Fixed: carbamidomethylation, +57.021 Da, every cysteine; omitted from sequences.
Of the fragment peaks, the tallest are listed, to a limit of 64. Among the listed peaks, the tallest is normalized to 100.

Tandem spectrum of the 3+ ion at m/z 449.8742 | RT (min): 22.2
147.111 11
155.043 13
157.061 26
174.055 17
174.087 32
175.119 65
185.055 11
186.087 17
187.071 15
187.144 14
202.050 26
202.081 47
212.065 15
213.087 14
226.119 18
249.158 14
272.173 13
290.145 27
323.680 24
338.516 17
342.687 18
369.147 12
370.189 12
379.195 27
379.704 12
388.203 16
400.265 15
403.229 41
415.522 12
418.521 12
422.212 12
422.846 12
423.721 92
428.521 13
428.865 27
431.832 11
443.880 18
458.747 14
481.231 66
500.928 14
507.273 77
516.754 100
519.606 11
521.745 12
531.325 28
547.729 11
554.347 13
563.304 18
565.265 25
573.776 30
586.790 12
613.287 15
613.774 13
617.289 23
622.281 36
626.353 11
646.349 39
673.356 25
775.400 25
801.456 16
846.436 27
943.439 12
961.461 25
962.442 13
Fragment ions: 175.119: y1 +R, 290.145: y2 +D, 403.229: y3 +L, 531.325: y4 +K, 646.349: y5 +D, 323.680: y5++, 775.400: y6 +E, 388.203: y6++, 846.436: y7 +A, 423.721: y7++, 961.461: y8 +D, 481.231: y8++, 516.754: y9++ +A, 573.776: y10++ +N, 617.289: y11++ +S, 202.081: b2 +NS, 379.195: y6-H2O++, 943.439: y8-H2O, 565.265: y10-NH3++, 185.055: b2-NH3, 369.147: b4-H2O, 174.087: a2, 443.880: parent-H2O+++, 186.087: int NA, 187.071: int AD
Interpretation: NSNADAEDKLDR
Chance of being right: 0.99
Modifications: none
Elemental formula: C52H86N18O24
Calculated mass: 1346.6062 Da
Precursor error: -4.0 ppm
Bonds covered: 11 of 11
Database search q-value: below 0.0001
Protein: Polyglutamine-binding protein 1 (Pqbp1, G3HNC8)
Neutral mass: 1346.601 Da

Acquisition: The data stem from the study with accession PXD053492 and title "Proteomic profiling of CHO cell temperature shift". Biological source: Cricetulus griseus. The study asks how lowering culture temperature changes the proteome of a monoclonal antibody-producing CHO-K1 cell line. Shake-flask cultures were grown at 37 °C, and after 48 h some flasks were shifted to 31 °C while the others stayed at 37 °C. Cells were sampled for label-free LC-MS/MS proteomics. The sample: strain: CHO-K1 (monoclonal antibody producing); material: cells; medium: SFM-II; treatment: temperature shift to 31 °C. Digestion of the proteins employed trypsin. Mass spectrometer: Orbitrap Eclipse. Fragmentation method: HCD.